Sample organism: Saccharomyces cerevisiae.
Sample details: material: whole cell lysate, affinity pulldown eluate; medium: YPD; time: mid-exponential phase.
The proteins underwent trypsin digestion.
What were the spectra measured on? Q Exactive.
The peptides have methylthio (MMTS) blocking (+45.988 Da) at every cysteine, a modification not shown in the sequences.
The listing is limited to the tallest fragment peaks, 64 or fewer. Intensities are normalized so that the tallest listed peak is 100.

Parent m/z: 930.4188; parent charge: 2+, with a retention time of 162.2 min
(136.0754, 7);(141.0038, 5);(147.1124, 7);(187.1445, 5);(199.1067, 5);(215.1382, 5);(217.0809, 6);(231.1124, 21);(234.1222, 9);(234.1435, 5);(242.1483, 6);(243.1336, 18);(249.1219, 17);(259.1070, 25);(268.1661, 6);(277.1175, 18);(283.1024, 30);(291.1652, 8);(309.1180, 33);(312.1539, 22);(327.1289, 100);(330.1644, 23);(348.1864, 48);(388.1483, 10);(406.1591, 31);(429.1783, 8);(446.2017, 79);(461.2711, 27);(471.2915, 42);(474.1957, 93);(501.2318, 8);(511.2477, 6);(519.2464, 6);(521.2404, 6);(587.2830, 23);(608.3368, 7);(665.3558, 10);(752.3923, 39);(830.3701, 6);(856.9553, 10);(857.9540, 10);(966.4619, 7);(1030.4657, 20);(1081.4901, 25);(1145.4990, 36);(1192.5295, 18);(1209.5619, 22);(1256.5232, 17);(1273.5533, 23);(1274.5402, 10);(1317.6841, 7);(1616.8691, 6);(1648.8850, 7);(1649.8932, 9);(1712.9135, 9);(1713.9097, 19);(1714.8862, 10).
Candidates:
1. [Gln->pyro-Glu]-QTNFLQDMM[Oxidation]SGFLGGSK - moderate
2. [Gln->pyro-Glu]-QTNFLQDM[Oxidation]MSGFLGGSK - very low
The peaks do not settle the modification site.
From protein: Golgi to ER traffic protein 4 (GET4, Q12125)
Residues: 296-312
Measured neutral mass: 1858.823 Da
Marked peaks under the best match: 147.11 y1, 234.14 y2, 291.17 y3, 348.19 y4, 461.27 y5, 608.34 y6, 665.36 y7, 752.39 y8, 1030.47 y10, 1145.50 y11, 1273.55 y12, 327.13 b3, 474.20 b4, 587.28 b5, 830.37 b7, 966.46 y10-64, 1081.49 y11-64, 1256.52 y12-17, 309.12 b3-18, 446.20 a4, 242.15 int LQ